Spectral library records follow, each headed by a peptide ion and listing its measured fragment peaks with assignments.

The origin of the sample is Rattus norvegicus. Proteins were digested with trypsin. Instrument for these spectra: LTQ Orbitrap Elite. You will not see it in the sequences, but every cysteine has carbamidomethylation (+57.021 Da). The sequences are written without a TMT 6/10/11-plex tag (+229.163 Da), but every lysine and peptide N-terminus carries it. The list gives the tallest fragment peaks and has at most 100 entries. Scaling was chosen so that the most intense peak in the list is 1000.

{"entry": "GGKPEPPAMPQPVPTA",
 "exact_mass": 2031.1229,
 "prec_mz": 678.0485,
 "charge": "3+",
 "ms2": [[101.0711, 20, "imm Q"], [104.0526, 51, "imm M"], [115.0865, 161], [169.1335, 209, "internal-PV-CO"], [171.1128, 221, "internal-PT-CO"], [173.0920, 21, "y2-H2O"], [173.1496, 27], [175.1190, 20], [176.1595, 48], [181.0974, 44, "internal-PT-H2O"], [188.1597, 28], [191.1026, 187, "y2"], [197.1285, 33, "internal-PV"], [198.1236, 101, "internal-PQ-CO"], [199.1077, 305, "internal-PT"], [201.0867, 26], [226.1185, 449, "internal-PQ"], [230.1701, 460, "cleaved tag"], [266.1501, 36, "internal-PPA"], [270.1450, 69, "y3-H2O"], [287.1920, 29, "b1"], [288.1554, 740, "y3"], [303.2230, 45], [315.2593, 48], [323.1717, 39, "internal-PQP"], [331.2182, 119], [343.2543, 92], [351.2389, 35, "b3²⁺"], [357.1602, 27, "internal-MPQ"], [369.1956, 27], [376.2758, 134], [377.2175, 24], [388.2407, 24], [394.2435, 37], [397.1902, 60, "internal-PPAM"], [402.2906, 21], [404.2702, 20], [405.2131, 27], [422.2393, 58, "internal-PQPV"], [430.2863, 93], [432.2658, 145], [447.3129, 344], [450.2895, 28], [463.7870, 26], [464.2871, 290, "b5²⁺"], [490.8180, 21], [512.3120, 20], [512.8132, 244, "b6²⁺"], [517.3552, 50], [530.3500, 290], [545.3498, 123], [547.3424, 41], [561.3392, 57, "b7²⁺"], [582.8613, 184], [587.8536, 28, "b8-H2O²⁺"], [594.3069, 22], [596.3585, 52], [596.8584, 960, "b8²⁺"], [622.3008, 38, "internal-PPAMPQ"], [642.3666, 73], [644.8908, 30], [648.3809, 200], [653.3760, 29, "b9-H2O²⁺"], [655.8895, 75], [661.8771, 51], [662.3787, 1000, "b9²⁺"], [668.8986, 62], [669.4001, 67], [673.4767, 25, "a3"], [692.4197, 71], [701.4709, 107, "b3"], [710.9073, 54, "b10²⁺"], [713.4013, 70], [714.4719, 42], [719.4179, 90], [760.9363, 106], [774.4335, 25], [774.9346, 342, "b11²⁺"], [793.4678, 36], [798.4901, 26], [810.4554, 141], [826.4872, 95], [872.9901, 26, "b13²⁺"], [899.5715, 49, "a5"], [908.4927, 182], [923.5400, 56], [926.5532, 69], [927.5671, 212, "b5"], [979.5287, 32], [997.5344, 24], [1013.5803, 31], [1024.5884, 94], [1125.6372, 58], [1164.7241, 33], [1192.7098, 101, "b8"], [1196.6732, 143], [1197.6743, 205], [1199.6810, 199], [1295.7532, 30, "a9"], [1323.7511, 156, "b9"]]}
Posterior probability: 0.99

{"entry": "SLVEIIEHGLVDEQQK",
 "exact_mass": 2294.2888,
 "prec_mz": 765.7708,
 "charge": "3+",
 "ms2": [[102.0798, 142], [102.1060, 129], [102.1290, 196], [102.1323, 194], [102.1466, 124], [102.1646, 268], [110.0711, 1000, "imm H"], [152.1591, 133], [163.7983, 126], [230.1705, 343, "cleaved tag"], [376.2764, 308, "y1"], [429.0894, 377], [504.3371, 257, "y2"], [575.8400, 206, "b8²⁺"], [576.3436, 228, "b8²⁺ M+1"], [604.3525, 323, "b9²⁺"], [604.8484, 441, "b9²⁺ M+1"], [632.3984, 186, "y3"], [658.3967, 915, "b4"], [659.4088, 193], [761.4478, 280, "y4"], [762.4396, 205], [771.4812, 617, "b5"], [876.4680, 452, "y5"], [884.5786, 405, "b6"], [975.5463, 427, "y6"], [1013.6104, 629, "b7"], [1014.6275, 331], [1113.0865, 165], [1145.6599, 342, "y8"], [1271.3093, 188], [1477.0380, 182], [1604.7917, 174], [1754.7866, 177]]}
Posterior probability: 0.99